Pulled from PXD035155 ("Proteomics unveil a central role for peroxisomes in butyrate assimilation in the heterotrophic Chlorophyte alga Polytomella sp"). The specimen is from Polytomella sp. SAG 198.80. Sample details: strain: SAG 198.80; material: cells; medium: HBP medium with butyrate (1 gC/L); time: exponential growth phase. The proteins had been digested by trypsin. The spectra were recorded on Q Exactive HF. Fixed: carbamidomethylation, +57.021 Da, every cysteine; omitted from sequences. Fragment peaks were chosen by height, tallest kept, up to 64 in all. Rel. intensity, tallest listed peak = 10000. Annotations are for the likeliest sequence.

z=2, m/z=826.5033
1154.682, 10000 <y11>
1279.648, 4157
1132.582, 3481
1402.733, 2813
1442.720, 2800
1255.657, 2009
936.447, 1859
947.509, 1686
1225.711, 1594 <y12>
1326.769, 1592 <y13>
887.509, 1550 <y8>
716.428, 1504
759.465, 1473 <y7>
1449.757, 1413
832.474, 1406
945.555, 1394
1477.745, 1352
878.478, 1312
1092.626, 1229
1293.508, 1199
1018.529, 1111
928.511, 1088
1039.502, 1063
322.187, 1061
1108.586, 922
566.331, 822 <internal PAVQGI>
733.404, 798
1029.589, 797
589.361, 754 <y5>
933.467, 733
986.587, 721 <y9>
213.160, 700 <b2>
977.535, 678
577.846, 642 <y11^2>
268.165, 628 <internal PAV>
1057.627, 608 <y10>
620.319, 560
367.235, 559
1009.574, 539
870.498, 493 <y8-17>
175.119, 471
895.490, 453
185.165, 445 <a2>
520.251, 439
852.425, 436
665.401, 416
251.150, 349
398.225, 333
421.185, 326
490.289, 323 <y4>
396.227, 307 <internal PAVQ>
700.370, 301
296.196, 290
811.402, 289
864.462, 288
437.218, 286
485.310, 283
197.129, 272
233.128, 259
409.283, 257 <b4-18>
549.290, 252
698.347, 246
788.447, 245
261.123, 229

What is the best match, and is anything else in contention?
1) LVLTAPAVQGIVTELK: 99%